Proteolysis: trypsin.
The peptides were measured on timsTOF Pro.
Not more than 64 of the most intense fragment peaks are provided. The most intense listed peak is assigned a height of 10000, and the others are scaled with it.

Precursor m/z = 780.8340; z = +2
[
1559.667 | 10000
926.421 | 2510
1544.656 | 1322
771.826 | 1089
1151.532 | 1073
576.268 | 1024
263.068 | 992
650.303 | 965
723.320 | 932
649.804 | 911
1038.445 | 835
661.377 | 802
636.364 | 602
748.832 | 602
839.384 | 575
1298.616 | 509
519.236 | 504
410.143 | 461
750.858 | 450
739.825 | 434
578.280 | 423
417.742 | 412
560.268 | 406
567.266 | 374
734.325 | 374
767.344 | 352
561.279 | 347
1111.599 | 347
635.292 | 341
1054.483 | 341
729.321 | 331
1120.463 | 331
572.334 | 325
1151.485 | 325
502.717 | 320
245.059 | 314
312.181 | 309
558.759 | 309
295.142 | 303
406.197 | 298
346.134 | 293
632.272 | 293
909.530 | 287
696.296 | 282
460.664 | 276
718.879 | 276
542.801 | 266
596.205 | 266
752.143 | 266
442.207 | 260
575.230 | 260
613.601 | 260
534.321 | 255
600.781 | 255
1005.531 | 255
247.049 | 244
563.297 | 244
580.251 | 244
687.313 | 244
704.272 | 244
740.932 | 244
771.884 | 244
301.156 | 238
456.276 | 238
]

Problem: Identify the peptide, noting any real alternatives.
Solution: DM[Oxidation]FPQSGFGHEHR
ID confidence: 0.99

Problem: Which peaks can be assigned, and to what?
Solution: 312.181 y2 +HR, 578.280 y4 +HE, 635.292 y5 +G, 839.384 y7 +GF, 926.421 y8 +S, 1054.483 y9 +Q, 1151.532 y10 +P, 576.268 y10^2, 1298.616 y11 +F, 649.804 y11^2, 723.320 y12^2 +M[Oxidation], 263.068 b2 +DM[Oxidation], 410.143 b3 +F, 1120.463 b10, 560.268 y4-18, 519.236 y9-17^2, 567.266 y10-18^2, 245.059 b2-18, 704.272 b6-18, 748.832 parent-64^2, 771.826 parent-18^2, 650.303 y11^2 isotope